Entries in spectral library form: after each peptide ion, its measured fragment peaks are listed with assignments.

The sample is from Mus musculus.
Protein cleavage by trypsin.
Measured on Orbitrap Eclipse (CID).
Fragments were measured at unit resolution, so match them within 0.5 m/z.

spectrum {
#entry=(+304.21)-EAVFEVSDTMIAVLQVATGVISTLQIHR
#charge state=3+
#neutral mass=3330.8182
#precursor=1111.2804
#m/z 相対強度 帰属
490.47 13 b6 2+
553.29 8 y4
604.41 17 b3
632.92 25
633.64 8
641.89 40 b9 2+
698.59 61
707.36 12
764.04 74 b11 2+
765.03 8
767.52 16 y6
799.76 100
801.04 14
849.13 92 b13 2+
854.66 53 y7
855.67 17 y7 13C
880.55 20 b5
881.34 9
905.56 16 b14 2+
906.43 8
967.64 37 y8
968.74 18 y8 13C
979.52 32 b6
980.65 12 b6 13C
1019.45 74 b16 2+
1059.12 11
1066.79 28 y9
1067.69 14 y9 13C
1086.75 11
1123.76 44 y10
1124.98 29
1141.37 12
1150.16 8
1183.77 21
1224.79 43 y11
1225.95 24 y11 13C
1239.98 10 b21 2+
1255.52 10
1276.88 8
1277.88 9 y12-H2O
1282.58 17
1295.78 59 y12
1296.79 40 y12 13C
1298.23 13
1366.52 8
1394.84 24 y13
1395.87 30
1415.02 15
1450.56 13
1522.90 25 y14
1524.03 26 y14 13C
1526.79 31 b11
1527.66 10 b11 13C
1579.87 30
1587.52 10
1589.19 21
1597.78 18 b12
1598.69 16 b12 13C
1636.04 29 y15
1637.11 15 y15 13C
1696.81 30 b13
1697.97 20 b13 13C
1736.03 11
1806.06 9 y17
}
ID confidence: secure

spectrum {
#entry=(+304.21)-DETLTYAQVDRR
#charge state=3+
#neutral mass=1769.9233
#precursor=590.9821
#m/z 相対強度 帰属
166.18 22 y2 2+
175.16 6 y1
237.21 4
313.40 8 y2-H2O
331.38 25 y2
363.68 4
373.24 4
420.39 7 b1
423.78 14
429.14 11
432.84 4
454.50 5 y7 2+
505.23 25 y8 2+ or b6-H2O 2+
514.40 4 b6 2+
528.44 5 y4-NH3
540.74 5
549.44 10 b2
550.44 3 b2 13C
566.25 5
570.40 4
576.16 22
576.79 10
579.70 3
584.66 12
611.76 12 y10 2+
612.49 7
614.28 7
615.71 3
638.89 4
650.29 11 b3
651.18 4 b3 13C
656.29 9 y5-NH3
663.20 4
667.79 3
676.48 37 y11 2+
727.40 17 y6-NH3
728.39 6 y6-NH3 13C
763.61 11 b4
771.43 7
776.98 3
796.75 11
797.59 13
799.34 47 b11 2+
805.37 30
806.30 94
807.36 14
807.96 71
808.86 100
811.72 4
820.16 12
821.10 17
822.60 3
846.46 18 b5-H2O
847.48 4 b5-H2O 13C
864.44 12 b5
890.37 7
1009.87 3
1098.44 7 b7
1280.57 3
1325.83 3 b9
1440.81 92 b10
1441.76 25 b10 13C
1442.84 3
1443.53 6
}
ID confidence: secure